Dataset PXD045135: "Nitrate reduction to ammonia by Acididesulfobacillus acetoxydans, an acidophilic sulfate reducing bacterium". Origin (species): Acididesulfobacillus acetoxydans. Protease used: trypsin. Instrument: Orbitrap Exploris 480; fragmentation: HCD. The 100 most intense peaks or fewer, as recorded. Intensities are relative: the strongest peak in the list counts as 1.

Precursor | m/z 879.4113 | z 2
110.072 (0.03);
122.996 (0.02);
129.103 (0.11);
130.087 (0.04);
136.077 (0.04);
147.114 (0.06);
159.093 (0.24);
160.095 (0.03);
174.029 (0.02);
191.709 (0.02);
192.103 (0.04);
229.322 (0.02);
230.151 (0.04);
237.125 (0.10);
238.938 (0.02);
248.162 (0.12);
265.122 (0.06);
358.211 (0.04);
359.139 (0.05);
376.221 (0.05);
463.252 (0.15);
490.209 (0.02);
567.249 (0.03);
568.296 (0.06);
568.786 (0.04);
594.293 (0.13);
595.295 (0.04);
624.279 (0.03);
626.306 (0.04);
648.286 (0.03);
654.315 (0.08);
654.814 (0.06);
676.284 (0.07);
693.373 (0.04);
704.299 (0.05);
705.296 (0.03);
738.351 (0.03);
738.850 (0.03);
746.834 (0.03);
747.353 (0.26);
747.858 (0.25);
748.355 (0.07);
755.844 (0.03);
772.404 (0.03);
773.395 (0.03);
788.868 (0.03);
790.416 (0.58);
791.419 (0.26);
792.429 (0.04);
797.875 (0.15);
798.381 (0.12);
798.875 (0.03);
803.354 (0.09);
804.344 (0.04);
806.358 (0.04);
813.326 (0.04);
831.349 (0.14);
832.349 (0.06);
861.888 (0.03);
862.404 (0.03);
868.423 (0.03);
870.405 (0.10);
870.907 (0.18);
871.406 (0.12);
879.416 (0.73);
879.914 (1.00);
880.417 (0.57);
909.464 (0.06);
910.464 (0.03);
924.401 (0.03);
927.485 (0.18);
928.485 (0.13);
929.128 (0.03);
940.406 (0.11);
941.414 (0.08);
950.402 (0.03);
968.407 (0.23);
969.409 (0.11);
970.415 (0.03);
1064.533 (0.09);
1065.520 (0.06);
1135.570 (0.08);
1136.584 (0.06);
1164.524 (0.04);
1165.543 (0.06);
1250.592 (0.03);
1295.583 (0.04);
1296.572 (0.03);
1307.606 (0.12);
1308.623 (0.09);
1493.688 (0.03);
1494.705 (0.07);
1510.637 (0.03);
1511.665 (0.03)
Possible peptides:
- YTWGDAHHPVMSQTK: 0.99
Elemental formula: C78H112N22O23S
Monoisotopic mass: 1756.7991 Da
Explained intensity: 89%
Cleavages seen: 14 of 14
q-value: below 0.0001
Species: Acididesulfobacillus acetoxydans
Precursor neutral mass: 1756.808 Da
Residues whose order the peaks leave open: none
Peak annotations: 110.072 (Imm-H); 129.103 (y1-18); 130.087 (y1-17); 136.077 (Imm-Y); 147.114 (y1); 159.093 (Imm-W); 160.095 (Imm-W isotope); 230.151 (y2-18); 237.125 (a2); 248.162 (y2); 265.122 (b2); 358.211 (y3-18); 359.139 (internal WGD); 376.221 (y3); 463.252 (y4); 490.209 (b4-18); 568.296 (y10(2+)); 594.293 (y5); 595.295 (y5 isotope); 648.286 (b11(2+)); 654.315 (y12(2+)); 654.814 (y12(2+) isotope); 676.284 (b6-18); 693.373 (y6); 738.351 (y13-18(2+)); 738.850 (y13-17(2+)); 746.834 (b13-18(2+)); 747.353 (y13(2+)); 747.858 (y13(2+) isotope); 748.355 (y13(2+) 2nd isotope); 755.844 (b13(2+)); 772.404 (y7-18); 773.395 (y7-17); 788.868 (y14-18(2+)); 790.416 (y7); 791.419 (y7 isotope); 792.429 (y7 2nd isotope); 797.875 (y14(2+)); 798.381 (y14(2+) isotope); 803.354 (a7); 806.358 (b14(2+)); 813.326 (b7-18); 831.349 (b7); 832.349 (b7 isotope); 870.405 (prec-18(2+)); 870.907 (prec-17(2+)); 871.406 (prec-17(2+) isotope); 879.416 (prec(2+)); 879.914 (prec(2+) isotope); 880.417 (prec(2+) 2nd isotope); 909.464 (y8-18); 910.464 (y8-18 isotope); 927.485 (y8); 928.485 (y8 isotope); 940.406 (a8); 941.414 (a8 isotope); 950.402 (b8-18); 968.407 (b8); 969.409 (b8 isotope); 970.415 (b8 2nd isotope); 1064.533 (y9); 1135.570 (y10); 1164.524 (b10); 1250.592 (y11); 1295.583 (b11); 1307.606 (y12); 1493.688 (y13); 1510.637 (b13)